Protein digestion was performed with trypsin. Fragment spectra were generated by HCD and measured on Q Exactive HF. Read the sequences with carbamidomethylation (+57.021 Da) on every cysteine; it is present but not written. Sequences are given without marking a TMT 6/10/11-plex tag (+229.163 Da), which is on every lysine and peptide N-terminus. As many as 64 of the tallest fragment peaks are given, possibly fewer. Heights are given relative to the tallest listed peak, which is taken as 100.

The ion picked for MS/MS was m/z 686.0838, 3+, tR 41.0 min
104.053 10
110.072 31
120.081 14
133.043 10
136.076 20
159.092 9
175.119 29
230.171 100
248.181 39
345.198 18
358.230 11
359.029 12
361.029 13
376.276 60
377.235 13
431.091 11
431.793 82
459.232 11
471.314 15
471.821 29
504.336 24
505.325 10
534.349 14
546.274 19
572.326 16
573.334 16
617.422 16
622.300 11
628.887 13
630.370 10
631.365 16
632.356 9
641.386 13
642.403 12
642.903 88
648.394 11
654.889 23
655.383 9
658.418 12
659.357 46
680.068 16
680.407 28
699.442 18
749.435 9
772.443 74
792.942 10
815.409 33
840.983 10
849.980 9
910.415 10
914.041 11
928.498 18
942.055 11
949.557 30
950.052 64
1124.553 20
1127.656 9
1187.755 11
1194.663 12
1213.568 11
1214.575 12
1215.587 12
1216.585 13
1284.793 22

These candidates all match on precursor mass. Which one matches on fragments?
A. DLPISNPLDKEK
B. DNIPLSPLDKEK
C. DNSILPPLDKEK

Answer: C
Matched ions (b and y): 7 for A, 9 for B and 13 for C.

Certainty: almost certain, 99%
Fragment matches: 230.171 -> intact tag, 345.198 -> b_1, 376.276 -> y_1, 431.793 -> y_3++, 505.325 -> y_2, 546.274 -> b_3, 631.365 -> a_4, 642.903 -> y_7++, 659.357 -> b_4, 680.068 -> precursor-H2O+++, 680.407 -> precursor-NH3+++, 699.442 -> y_8++, 772.443 -> b_5, 840.983 -> b_11++, 1187.755 -> y_6, 1194.663 -> b_9, 1284.793 -> y_7